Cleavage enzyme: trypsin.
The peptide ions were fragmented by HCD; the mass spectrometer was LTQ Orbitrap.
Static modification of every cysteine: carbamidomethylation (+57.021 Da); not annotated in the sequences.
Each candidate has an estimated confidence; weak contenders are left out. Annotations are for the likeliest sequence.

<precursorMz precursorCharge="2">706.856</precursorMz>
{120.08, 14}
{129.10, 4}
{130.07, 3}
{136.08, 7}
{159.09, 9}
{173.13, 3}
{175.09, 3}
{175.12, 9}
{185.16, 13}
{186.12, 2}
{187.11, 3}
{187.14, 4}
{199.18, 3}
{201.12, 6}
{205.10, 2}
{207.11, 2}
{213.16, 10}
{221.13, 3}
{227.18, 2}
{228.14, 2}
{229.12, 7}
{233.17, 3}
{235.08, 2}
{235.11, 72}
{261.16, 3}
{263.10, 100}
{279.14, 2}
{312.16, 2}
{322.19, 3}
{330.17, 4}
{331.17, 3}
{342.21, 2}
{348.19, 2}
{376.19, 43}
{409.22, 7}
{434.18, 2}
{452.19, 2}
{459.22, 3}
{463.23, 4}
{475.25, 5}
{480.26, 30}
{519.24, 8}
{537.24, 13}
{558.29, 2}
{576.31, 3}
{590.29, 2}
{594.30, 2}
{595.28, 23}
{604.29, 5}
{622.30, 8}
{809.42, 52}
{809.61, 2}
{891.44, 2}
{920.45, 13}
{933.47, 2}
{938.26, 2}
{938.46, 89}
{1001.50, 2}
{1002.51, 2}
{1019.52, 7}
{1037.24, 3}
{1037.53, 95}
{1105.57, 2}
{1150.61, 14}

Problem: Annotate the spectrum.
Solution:
mz,ion
175.12,y1 +R
322.19,y2 +F
409.22,y3 +S
480.26,y4 +A
595.28,y5 +D
1037.53,y9
1150.61,y10 +I
263.10,b2 +DF
376.19,b3 +I
933.47,b8
463.23,y4-NH3
1019.52,y9-H2O
235.11,a2
348.19,a3
173.13,internal SL-CO
199.18,internal II-CO
201.12,internal SL
227.18,internal II
229.12,internal LD
233.17,internal FI-CO
261.16,internal FI
120.08,immonium F

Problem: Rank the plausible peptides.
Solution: DFIIESLDASFR
Chance of being right: 98%

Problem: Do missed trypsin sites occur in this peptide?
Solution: It has none.

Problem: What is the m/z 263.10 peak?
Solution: That's b2 at m/z 263.10, in other words the first 2 residues (DF), charge 1+.